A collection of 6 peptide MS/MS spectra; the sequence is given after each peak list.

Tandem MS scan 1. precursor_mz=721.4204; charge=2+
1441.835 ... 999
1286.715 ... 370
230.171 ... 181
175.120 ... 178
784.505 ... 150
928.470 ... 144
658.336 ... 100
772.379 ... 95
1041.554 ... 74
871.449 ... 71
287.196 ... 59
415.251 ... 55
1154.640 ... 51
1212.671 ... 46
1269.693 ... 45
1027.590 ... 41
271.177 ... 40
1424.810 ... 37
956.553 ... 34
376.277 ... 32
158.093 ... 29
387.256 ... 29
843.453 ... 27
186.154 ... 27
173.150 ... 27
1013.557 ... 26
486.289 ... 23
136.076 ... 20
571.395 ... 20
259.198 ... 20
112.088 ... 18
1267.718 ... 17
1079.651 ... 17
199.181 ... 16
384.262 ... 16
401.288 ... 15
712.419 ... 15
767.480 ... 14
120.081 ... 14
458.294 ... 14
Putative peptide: (+229.16)-GQAGDNVGLLLR
Posterior probability: 99%
Theoretical neutral mass: 1440.8252 Da
Protein: Elongation factor Tu (tuf1, Q0K5Z9)
Taxon: Cupriavidus necator
Peak labels:
y1 +R: 175.120
y3 +LL: 401.288
y5 +GL: 571.395
y7 +NV: 784.505
y9 +GD: 956.553
y10 +A: 1027.590
b1 +(+229.16)-G: 287.196
b2 +Q: 415.251
b3 +A: 486.289
b5 +GD: 658.336
b6 +N: 772.379
b7 +V: 871.449
b8 +G: 928.470
b9 +L: 1041.554
b10 +L: 1154.640
b11 +L: 1267.718
y1-NH3: 158.093
y2-NH3: 271.177
y3-NH3: 384.262
y7-NH3: 767.480
a1: 259.198
a2: 387.256
a3: 458.294
a7: 843.453
a9: 1013.557
prec-H2O++: 712.419
prec: 1441.835
imm R-NH3: 112.088
cleaved tag: 230.171

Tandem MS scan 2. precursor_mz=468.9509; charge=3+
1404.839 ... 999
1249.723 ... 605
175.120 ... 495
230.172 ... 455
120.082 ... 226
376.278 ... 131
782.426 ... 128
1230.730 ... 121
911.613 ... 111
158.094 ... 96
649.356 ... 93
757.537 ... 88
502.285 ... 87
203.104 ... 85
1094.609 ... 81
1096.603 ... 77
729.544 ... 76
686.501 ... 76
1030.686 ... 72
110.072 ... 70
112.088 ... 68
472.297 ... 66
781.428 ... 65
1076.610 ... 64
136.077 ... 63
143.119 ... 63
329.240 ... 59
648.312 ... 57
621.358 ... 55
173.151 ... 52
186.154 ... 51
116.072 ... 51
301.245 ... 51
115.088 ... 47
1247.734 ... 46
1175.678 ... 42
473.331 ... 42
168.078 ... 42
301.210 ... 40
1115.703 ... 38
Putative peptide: (+229.16)-VK(+229.16)APGFGDR
Posterior probability: 99%
Theoretical neutral mass: 1403.8291 Da
Protein: Chaperonin GroEL (groEL, Q0KDR7)
Taxon: Cupriavidus necator
Peak labels:
y1 +R: 175.120
y6: 648.312
y8 +K(+229.16)A: 1076.610
b1 +(+229.16)-V: 329.240
b2 +K(+229.16): 686.501
b3 +A: 757.537
b5 +PG: 911.613
b7 +FG: 1115.703
b8 +D: 1230.730
y1-NH3: 158.094
a1: 301.245
a3: 729.544
prec: 1404.839
imm R-NH3: 112.088
imm F: 120.082
cleaved tag: 230.172

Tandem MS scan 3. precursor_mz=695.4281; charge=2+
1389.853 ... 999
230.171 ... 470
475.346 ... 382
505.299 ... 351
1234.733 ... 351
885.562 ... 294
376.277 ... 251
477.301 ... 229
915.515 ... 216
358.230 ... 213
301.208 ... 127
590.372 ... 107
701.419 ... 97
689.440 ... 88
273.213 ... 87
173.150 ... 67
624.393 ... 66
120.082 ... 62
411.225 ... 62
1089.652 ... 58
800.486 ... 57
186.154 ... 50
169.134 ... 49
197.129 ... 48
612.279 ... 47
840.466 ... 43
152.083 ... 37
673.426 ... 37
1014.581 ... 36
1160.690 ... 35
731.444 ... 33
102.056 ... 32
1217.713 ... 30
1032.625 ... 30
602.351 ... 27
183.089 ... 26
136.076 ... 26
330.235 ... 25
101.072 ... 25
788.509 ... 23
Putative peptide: (+229.16)-AGFPVVDVK(+229.16)
Posterior probability: 99%
Theoretical neutral mass: 1388.8433 Da
Protein: Elongation factor G (fusA, Q0K611)
Taxon: Cupriavidus necator
Peak labels:
y1 +K(+229.16): 376.277
y2 +V: 475.346
y3 +D: 590.372
y4 +V: 689.440
y5 +V: 788.509
y6 +P: 885.562
y7 +F: 1032.625
y8 +G: 1089.652
b1 +(+229.16)-A: 301.208
b2 +G: 358.230
b3 +F: 505.299
b4 +P: 602.351
b5 +V: 701.419
b6 +V: 800.486
b7 +D: 915.515
b8 +V: 1014.581
a1: 273.213
a2: 330.235
a3: 477.301
a5: 673.426
prec: 1389.853
int(PV-CO): 169.134
int(PV): 197.129
int(PVVD): 411.225
imm F: 120.082
cleaved tag: 230.171

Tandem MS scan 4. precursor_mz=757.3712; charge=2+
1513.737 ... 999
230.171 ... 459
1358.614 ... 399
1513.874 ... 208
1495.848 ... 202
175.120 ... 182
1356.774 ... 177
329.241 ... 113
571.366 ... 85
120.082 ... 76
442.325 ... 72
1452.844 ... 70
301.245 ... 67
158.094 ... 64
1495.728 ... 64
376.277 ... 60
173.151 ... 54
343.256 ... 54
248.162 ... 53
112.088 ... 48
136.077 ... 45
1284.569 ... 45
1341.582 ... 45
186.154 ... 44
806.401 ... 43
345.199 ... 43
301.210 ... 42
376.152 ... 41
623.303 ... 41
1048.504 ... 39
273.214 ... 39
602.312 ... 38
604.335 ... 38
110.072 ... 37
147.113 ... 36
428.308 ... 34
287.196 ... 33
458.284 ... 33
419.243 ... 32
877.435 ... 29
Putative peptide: (+229.16)-GGGGGSFGAGGGFGSR
Posterior probability: 90%
Theoretical neutral mass: 1512.7272 Da
Protein: Keratin, type II cytoskeletal 1 (KRT1, P04264)
Taxon: Homo sapiens
Peak labels:
y1 +R: 175.120
b1 +(+229.16)-G: 287.196
b6: 602.312
b8 +FG: 806.401
b9 +A: 877.435
b12 +GGG: 1048.504
y1-NH3: 158.094
prec: 1513.737
imm R-NH3: 112.088
imm F: 120.082
cleaved tag: 230.171

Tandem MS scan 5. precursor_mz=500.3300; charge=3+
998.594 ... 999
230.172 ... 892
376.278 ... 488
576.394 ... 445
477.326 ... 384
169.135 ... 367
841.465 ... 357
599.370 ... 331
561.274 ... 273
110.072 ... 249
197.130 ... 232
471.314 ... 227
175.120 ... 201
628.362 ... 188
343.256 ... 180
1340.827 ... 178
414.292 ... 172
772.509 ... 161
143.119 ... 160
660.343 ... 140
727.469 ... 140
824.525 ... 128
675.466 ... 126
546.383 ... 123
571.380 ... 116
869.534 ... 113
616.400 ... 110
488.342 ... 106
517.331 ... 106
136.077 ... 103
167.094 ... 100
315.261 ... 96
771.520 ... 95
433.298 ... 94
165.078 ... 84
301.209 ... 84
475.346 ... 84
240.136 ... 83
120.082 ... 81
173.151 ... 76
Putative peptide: IAGQK(+229.16)PVVTK(+229.16)
Posterior probability: 99%
Theoretical neutral mass: 1497.9648 Da
Protein: Large ribosomal subunit protein uL5 (rplE, Q0K631)
Taxon: Cupriavidus necator
Peak labels:
y1 +K(+229.16): 376.278
y2 +T: 477.326
y3 +V: 576.394
y4 +V: 675.466
y5 +P: 772.509
b5: 727.469
b6 +P: 824.525
cleaved tag: 230.172

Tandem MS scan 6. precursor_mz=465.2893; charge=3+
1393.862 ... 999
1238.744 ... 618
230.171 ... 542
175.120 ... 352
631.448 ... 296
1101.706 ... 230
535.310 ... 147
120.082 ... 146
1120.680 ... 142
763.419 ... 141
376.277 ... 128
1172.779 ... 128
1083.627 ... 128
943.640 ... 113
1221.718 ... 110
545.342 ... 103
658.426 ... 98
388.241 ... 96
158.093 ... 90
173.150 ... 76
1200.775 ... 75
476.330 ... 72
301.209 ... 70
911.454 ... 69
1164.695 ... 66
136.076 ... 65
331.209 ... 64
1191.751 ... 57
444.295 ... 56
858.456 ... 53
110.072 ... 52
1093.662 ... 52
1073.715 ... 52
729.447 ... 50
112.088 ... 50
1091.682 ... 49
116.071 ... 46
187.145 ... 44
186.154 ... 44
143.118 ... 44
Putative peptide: (+229.16)-ASFIDK(+229.16)VR
Posterior probability: 99%
Theoretical neutral mass: 1392.8495 Da
Peak labels:
y1 +R: 175.120
y3 +K(+229.16)V: 631.448
y7: 1093.662
b1 +(+229.16)-A: 301.209
b2 +S: 388.241
b3 +F: 535.310
b5 +ID: 763.419
b6 +K(+229.16): 1120.680
y1-NH3: 158.093
y4-NH3: 729.447
prec: 1393.862
imm R-NH3: 112.088
imm F: 120.082
cleaved tag: 230.171

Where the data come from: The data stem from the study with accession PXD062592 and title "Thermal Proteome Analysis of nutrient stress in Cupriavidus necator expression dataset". Sample species: Cupriavidus necator H16. The study examines how Cupriavidus necator H16 responds to nitrogen limitation, which induces PHA bioplastic production. Cells were grown 48 h in minimal gluconate medium with full or limited ammonium. They were compared by expression proteomics and by TMT-labelled thermal proteome profiling of intact cells across a heat gradient. The enzyme used for digestion was trypsin. MS instrument: Q Exactive. The software merged each recognised isotope cluster into one peak at charge 1.